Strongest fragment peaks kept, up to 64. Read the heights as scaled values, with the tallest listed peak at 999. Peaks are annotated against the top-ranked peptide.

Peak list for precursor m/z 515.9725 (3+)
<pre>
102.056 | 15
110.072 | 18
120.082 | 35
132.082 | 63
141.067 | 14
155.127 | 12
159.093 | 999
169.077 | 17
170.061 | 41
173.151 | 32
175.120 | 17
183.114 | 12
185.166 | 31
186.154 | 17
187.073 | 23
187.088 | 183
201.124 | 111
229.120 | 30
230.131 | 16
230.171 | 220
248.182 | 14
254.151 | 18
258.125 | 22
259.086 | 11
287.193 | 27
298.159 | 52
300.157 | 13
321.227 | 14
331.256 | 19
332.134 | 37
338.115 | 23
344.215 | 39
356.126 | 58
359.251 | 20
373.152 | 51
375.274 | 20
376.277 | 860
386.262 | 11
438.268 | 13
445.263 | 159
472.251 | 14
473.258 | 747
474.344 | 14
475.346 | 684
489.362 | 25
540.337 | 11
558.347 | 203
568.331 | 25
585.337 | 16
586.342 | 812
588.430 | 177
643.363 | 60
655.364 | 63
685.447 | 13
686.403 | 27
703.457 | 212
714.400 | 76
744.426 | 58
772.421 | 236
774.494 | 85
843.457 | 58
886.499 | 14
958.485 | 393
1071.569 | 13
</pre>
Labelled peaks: 376.277 is y1+ +K(+229.16); 475.346 is y2+ +V; 588.430 is y3+ +L; 703.457 is y4+ +D; 774.494 is y5+ +A; 287.193 is b1+ +(+229.16)-G; 344.215 is b2+ +G; 473.258 is b3+ +E; 586.342 is b4+ +I; 772.421 is b5+ +W; 843.457 is b6+ +A; 958.485 is b7+ +D; 1071.569 is b8+ +L; 359.251 is y1-NH3+; 685.447 is y4-H2O+; 568.331 is b4-H2O+; 445.263 is a3+; 558.347 is a4+; 744.426 is a5+; 187.073 is int GE; 201.124 is int DL-CO; 229.120 is int DL; 230.131 is int WA-CO; 258.125 is int WA; 300.157 is int GEI; 373.152 is int WAD; 102.056 is immonium E; 159.093 is immonium W; 230.171 is cleaved tag
Peptide: (+229.16)-GGEIWADLVK(+229.16)
Reliability: 0.99
Formula: C66[13C]8H118N14[15N]2O19 | Intensity explained: 85% | Residues whose order the peaks leave open: none

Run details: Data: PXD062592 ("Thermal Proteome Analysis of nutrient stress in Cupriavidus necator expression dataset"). Biological source: Cupriavidus necator H16. The study examines how Cupriavidus necator H16 responds to nitrogen limitation, which induces PHA bioplastic production. Cells were grown 48 h in minimal gluconate medium with full or limited ammonium. They were compared by expression proteomics and by TMT-labelled thermal proteome profiling of intact cells across a heat gradient. Experimental condition: strain: H16; material: cells. Enzymatic digestion was performed using trypsin. The measurements were made on Q Exactive. The peak lists were processed by MaxQuant, which moves fragments of known charge to their 1+ m/z.